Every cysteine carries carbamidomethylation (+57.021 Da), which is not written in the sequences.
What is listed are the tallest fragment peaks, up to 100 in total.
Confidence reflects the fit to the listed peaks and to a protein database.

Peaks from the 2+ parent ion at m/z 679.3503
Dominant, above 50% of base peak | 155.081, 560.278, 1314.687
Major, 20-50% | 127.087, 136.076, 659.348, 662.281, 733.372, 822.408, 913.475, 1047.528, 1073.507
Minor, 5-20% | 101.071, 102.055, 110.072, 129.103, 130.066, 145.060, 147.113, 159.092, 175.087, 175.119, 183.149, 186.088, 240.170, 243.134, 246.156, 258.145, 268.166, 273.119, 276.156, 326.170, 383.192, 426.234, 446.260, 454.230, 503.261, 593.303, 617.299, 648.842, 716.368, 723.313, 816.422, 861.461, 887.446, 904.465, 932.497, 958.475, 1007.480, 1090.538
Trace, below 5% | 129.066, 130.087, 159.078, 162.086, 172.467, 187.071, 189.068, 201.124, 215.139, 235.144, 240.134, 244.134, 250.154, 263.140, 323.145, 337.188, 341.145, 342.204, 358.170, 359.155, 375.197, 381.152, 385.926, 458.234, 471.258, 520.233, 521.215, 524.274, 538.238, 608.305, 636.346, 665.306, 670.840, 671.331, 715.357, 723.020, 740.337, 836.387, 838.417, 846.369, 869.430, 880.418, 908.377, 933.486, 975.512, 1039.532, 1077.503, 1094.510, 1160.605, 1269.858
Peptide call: GPIDAK[Carbamyl]ATDAVEK
Confidence: 90%
Lower-ranked matches: none in contention
Monoisotopic mass: 1356.6885 Da | Precursor error: -1.8 ppm | Intensity explained: 34% | Cleavages seen: 8 of 12 | Protein match: ATP synthase subunit alpha (atpA, Q9HT18) | Location: 120-132
Fragment annotation: 155.08 is b2, 733.37 is y7, 127.09 is a2, 1073.51 is y10-NH3, 1090.54 is y10, 240.17 is a3, 383.19 is b4, 593.30 is y11-H2O++, 887.45 is y8-NH3, 129.10 is y1-H2O, 446.26 is y4, 268.17 is b3, 454.23 is b5, 958.48 is y9-NH3, 147.11 is y1, 276.16 is y2, 258.15 is y2-H2O, 426.23 is a5, 904.47 is y8, 102.06 is E immonium, 326.17 is int. PID, 975.51 is y9, 358.17 is int. DAK[Carbamyl], 250.15 is b3-H2O, 130.09 is y1-NH3, 670.84 is prec-NH3++, 608.31 is b6-NH3, 715.36 is y7-H2O, 471.26 is int. IDAK[Carbamyl], 359.16 is int. ATDA

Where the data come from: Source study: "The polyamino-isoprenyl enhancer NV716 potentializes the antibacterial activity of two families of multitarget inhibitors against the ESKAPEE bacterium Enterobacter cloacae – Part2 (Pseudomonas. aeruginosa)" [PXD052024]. Sample organism: Pseudomonas aeruginosa BWHPSA046. Sample conditions: strain: PAO1; material: total cell lysate; extract: streptavidin enrichment of desthiobiotin-clicked proteins. Proteolysis was carried out with trypsin. The instrument used was Q Exactive Plus. Peaks come from MaxQuant's processed lists, in which most multiply charged fragments are given as 1+.